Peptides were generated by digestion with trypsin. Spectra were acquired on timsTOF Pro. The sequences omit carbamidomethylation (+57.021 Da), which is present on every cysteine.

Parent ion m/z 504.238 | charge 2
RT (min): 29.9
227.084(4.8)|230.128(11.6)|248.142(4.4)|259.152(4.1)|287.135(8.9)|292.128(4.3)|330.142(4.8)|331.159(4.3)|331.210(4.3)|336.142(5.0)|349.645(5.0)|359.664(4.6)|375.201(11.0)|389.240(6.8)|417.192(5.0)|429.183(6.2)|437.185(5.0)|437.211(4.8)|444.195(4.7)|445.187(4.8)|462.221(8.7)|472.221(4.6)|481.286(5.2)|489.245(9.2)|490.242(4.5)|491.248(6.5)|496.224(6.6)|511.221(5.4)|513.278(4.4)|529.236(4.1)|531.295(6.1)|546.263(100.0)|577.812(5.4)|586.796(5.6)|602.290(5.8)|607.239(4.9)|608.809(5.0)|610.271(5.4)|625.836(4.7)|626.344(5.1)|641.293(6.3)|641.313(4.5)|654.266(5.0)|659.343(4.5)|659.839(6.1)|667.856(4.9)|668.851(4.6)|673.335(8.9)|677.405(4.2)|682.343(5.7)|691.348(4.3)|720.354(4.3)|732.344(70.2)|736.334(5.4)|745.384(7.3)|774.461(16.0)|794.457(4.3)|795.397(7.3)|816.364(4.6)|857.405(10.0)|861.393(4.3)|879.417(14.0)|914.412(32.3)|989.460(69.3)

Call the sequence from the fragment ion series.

Since the precursor at m/z 504.238 has charge 2+, its neutral mass is 1006.461 Da.

y ions: C-terminus first, starting mass water plus a proton (19.018):
y? 375.201: +356.183 = a stretch of undetermined residues
y? 489.245: +114.044 = N
y? 546.263: +57.018 = G
y? 732.344: +186.081 = W
y? 879.417: +147.073 = F
The last y ion falls 128.05 short of MH+, which corresponds to Q

Result: QFWGN<gap 356.183>, incomplete where a mass is shown.

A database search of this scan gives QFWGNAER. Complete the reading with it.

- AER: calculated 356.181, observed 356.183
Peptide mass: 1006.462 Da (calculated).

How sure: confident, 99%
Identified fragments: {"248.142": "a(2)", "287.135": "y(2)-NH3", "375.201": "y(3)", "445.187": "b(3)-NH3", "462.221": "b(3)", "472.221": "y(4)-NH3", "489.245": "y(4)", "529.236": "y(5)-NH3", "546.263": "y(5)", "732.344": "y(6)", "861.393": "y(7)-H2O", "879.417": "y(7)"}